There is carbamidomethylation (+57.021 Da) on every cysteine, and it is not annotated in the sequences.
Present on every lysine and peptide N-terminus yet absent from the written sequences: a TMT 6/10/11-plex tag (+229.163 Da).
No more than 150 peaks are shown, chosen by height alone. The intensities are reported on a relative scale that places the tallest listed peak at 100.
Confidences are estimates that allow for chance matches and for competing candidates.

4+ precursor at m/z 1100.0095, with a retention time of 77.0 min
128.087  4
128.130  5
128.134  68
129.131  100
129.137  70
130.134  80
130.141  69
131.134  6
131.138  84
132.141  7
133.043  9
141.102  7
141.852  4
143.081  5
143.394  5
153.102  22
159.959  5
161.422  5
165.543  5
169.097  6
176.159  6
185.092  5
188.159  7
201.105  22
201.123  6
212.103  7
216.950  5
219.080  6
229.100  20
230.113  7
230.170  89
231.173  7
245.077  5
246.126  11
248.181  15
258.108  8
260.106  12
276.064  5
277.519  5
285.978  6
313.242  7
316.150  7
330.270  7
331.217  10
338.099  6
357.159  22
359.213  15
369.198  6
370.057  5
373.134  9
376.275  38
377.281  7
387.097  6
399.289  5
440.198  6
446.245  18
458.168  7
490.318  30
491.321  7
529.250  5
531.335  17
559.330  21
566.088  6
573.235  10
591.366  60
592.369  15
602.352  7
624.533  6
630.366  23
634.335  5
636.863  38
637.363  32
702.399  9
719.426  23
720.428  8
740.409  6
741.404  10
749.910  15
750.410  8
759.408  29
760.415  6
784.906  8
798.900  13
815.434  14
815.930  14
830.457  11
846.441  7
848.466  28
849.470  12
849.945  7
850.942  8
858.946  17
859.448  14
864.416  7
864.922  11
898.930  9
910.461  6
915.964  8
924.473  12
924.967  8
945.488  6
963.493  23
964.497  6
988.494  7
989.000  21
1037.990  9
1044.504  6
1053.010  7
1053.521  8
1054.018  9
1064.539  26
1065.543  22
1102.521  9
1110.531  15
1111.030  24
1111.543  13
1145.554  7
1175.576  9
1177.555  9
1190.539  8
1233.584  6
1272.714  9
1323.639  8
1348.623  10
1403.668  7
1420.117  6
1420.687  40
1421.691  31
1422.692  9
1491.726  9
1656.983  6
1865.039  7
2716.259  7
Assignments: y1 +K at 376.275 | y2 +N at 490.318 | y3 +T at 591.366 | y4 +Q at 719.426 | y5 +E at 848.466 | y6 +D at 963.493 | y7 +T at 1064.539 | y9 +MQ at 1323.639 | y10 +P at 1420.687 | y11 +A at 1491.726 | b1 +E at 359.213 | b2 +S at 446.245 | b3 +I at 559.330 | b4 +A at 630.366 | b5 +E at 759.408 | b6 +S at 846.441 | b7 2+ +K at 602.352 | b10 2+ +S[Phospho]PE at 798.900 | b11 2+ +M at 864.416 | y4-NH3 at 702.399 | y5-H2O at 830.457 | y6-H2O at 945.488 | y8-NH3 at 1175.576 | y10-NH3 at 1403.668 | b5-H2O at 741.404 | b8-H3PO4 at 1272.714 | b8-H3PO4 2+ at 636.863 | b10-H3PO4 2+ at 749.910 | b11-H3PO4 2+ at 815.434 | b12-H3PO4 2+ at 858.946 | b12-H2O 2+ at 898.930 | b13-H3PO4 2+ at 924.473 | b14-H3PO4 2+ at 988.494 | b15-H3PO4 2+ at 1053.010 | b16-H3PO4 2+ at 1110.531 | b17-H3PO4 2+ at 1190.539 | a1 at 331.217 | a3 at 531.335 | internal AP-CO at 141.102 | internal AP at 169.097 | internal PM-CO at 201.105 | internal SI at 201.123 | internal QT-H2O at 212.103 | internal MS at 219.080 | internal PM at 229.100 | internal QT at 230.113 | internal ED at 245.077 | internal QE at 258.108 | internal MQ at 260.106 | internal DC at 276.064 | internal ISD at 316.150 | internal PMQ at 357.159 | internal QED at 373.134 | internal PMQTD at 573.235 | C(cam) immonium at 133.043 | intact tag at 230.170 | reporter ion at 128.130 | reporter ion at 128.134 | reporter ion at 129.131 | reporter ion at 129.137 | reporter ion at 130.134 | reporter ion at 130.141 | reporter ion at 131.134 | reporter ion at 131.138 | reporter ion iso1 at 132.141 | intact tag iso1 at 231.173 | y1 iso1 at 377.281 | y2 iso1 at 491.321 | y3 iso1 at 592.369 | b8-H3PO4 2+ iso1 at 637.363 | y4 iso1 at 720.428 | b10-H3PO4 2+ iso1 at 750.410 | b5 iso1 at 760.415 | b11-H3PO4 2+ iso1 at 815.930 | y5 iso1 at 849.470 | b12-H3PO4 2+ iso1 at 859.448 | b11 2+ iso1 at 864.922 | b13-H3PO4 2+ iso1 at 924.967 | y6 iso1 at 964.497 | y7 iso1 at 1065.543 | b16-H3PO4 2+ iso1 at 1111.030 | y10 iso1 at 1421.691 | y10 iso2 at 1422.692
First choice: ESIAESKS[Phospho]PEMSMQEDCISDIAPMQTDEQTNK (prob. 99%)
Precursor mass error: +0.3 ppm
Intensity explained: 82%
Source protein: Protein O-GlcNAcase (OGA, O60502)
Neutral mass: 4396.009 Da

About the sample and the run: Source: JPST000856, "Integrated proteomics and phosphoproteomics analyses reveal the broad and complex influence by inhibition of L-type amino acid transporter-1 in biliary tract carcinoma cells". The sample derives from Homo sapiens. Conditions of this sample: strain: KKU-213; material: biliary tract cancer cells; extract: IMAC phosphopeptide enrichment. Enzyme: trypsin. MS/MS acquired on Q Exactive.